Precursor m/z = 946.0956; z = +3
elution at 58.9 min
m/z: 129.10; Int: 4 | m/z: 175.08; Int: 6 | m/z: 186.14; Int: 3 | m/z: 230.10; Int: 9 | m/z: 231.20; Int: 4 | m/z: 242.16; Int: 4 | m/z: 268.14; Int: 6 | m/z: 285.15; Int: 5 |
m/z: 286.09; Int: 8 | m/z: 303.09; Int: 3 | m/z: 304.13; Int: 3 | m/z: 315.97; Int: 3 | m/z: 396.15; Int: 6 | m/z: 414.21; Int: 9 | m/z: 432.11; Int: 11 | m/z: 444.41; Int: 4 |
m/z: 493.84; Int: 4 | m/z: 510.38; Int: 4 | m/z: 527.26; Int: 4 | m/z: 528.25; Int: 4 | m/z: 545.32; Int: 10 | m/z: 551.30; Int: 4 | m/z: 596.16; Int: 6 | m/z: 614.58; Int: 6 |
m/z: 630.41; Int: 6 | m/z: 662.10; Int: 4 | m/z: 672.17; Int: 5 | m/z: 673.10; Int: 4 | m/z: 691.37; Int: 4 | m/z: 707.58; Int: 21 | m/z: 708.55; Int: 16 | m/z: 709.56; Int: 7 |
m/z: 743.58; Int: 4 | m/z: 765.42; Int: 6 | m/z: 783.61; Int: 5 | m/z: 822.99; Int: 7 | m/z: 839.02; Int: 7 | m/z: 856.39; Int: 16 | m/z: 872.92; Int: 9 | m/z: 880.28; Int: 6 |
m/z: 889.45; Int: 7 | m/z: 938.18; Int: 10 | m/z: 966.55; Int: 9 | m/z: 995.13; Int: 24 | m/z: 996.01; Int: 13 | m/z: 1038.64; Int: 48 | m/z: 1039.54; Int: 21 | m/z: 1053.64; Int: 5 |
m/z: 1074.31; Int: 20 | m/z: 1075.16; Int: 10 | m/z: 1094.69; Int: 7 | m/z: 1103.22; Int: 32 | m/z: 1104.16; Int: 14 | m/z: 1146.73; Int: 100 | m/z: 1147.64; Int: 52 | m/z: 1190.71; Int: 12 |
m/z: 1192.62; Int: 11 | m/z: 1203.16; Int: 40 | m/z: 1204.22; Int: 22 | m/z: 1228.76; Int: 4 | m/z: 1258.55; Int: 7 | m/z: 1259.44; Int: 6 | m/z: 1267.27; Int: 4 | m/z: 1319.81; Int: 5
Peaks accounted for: 286.09 b3-H2O, 315.97 y5 2+, 414.21 b4-H2O, 432.11 b4, 444.41 y3, 493.84 y8 2+, 527.26 b5-H2O, 545.32 b5, 630.41 y5, 765.42 y13 2+, 822.99 y14 2+, 856.39 y7-NH3, 872.92 y24-H2O 3+, 966.55 y17 2+, 995.13 y18 2+, 1038.64 y19 2+, 1103.22 y20 2+, 1146.73 y21 2+, 1192.62 b12, 1203.16 y22 2+, 1228.76 y10, 1267.27 y23 2+
Shortlist:
- DSTQLSESGSAEDADDLEIQDADIRR (99%)
Molecular formula: C112H182N34O52 | Mass error: +0.3 ppm | Share of listed intensity explained: 50% | Bond coverage: 13 of 25 | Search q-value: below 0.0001 | Source protein: Run domain Beclin-1-interacting and cysteine-rich domain-containing protein (Rubcn, Q80U62) | Location: 561-586 | Neutral mass: 2835.265 Da | Residues whose order the peaks leave open: D1-T3, S10-E12, A14-D16, L17-E18, I19-D21, A22-D23, I24-R26

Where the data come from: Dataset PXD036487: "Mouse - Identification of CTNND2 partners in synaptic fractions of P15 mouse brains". Organism(s): Mus musculus. Conditions of this sample: strain: Swiss; material: brain synaptic membrane fraction; time: postnatal day 15. Protein cleavage by trypsin. Acquired on Orbitrap Fusion with HCD. The fragment scans are low resolution (about ±0.5 m/z).